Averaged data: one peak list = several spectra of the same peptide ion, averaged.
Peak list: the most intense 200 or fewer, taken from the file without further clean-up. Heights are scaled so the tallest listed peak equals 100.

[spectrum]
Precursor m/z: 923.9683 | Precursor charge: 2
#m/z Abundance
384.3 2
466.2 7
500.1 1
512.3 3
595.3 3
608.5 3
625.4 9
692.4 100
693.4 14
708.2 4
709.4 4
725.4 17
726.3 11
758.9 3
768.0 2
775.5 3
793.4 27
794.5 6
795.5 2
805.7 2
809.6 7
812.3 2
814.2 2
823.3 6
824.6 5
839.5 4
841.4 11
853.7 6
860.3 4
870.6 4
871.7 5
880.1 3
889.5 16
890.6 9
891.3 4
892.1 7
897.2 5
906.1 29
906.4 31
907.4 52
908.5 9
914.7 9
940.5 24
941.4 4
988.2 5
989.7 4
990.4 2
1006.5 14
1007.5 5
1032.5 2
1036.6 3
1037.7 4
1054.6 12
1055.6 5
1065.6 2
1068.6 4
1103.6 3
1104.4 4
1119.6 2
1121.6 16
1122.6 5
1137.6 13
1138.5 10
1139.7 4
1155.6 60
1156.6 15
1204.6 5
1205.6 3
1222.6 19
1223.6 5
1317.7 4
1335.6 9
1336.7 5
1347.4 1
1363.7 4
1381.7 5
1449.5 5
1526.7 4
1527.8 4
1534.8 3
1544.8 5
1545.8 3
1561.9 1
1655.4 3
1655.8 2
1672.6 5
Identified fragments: 384.3 b4 | 466.2 y3 | 512.3 b5 | 595.3 y4 | 625.4 b6 | 692.4 y5 | 693.4 y5 isotope | 793.4 y6 | 794.5 y6 isotope | 841.4 b8 | 889.5 y7-H2O | 890.6 y7-H2O isotope | 907.4 y7 | 908.5 y7 isotope | 940.5 b9 | 941.4 b9 isotope | 1006.5 y8 | 1007.5 y8 isotope | 1036.6 b10-H2O | 1054.6 b10 | 1055.6 b10 isotope | 1103.6 y9-H2O | 1121.6 y9 | 1122.6 y9 isotope | 1137.6 b11-H2O | 1138.5 b11-H2O isotope | 1155.6 b11 | 1156.6 b11 isotope | 1204.6 y10-H2O | 1222.6 y10 | 1223.6 y10 isotope | 1317.7 y11-H2O | 1335.6 y11 | 1336.7 y11 isotope | 1363.7 b13-H2O | 1381.7 b13 | 1526.7 b14-H2O | 1534.8 y13 | 1544.8 b14 | 1545.8 b14 isotope | 1655.8 b15-NH3
What it could be:
1. ALQAQLTDVNTPEYQR 99%
Chemical formula: C79H127N23O28
Explained intensity: 69%
Bond coverage: 12 of 15
Protein: Pre-mRNA-splicing factor cwf22 (cwf22, Q9P6R9)
Protein positions: 102-117
Organism: Schizosaccharomyces pombe
Order not fixed by the main ion series: A1-Q3, Q15-R16

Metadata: The sample analysed here came from Schizosaccharomyces pombe. Ion dissociation was performed by CID. Fragment m/z values are accurate only to about 0.5.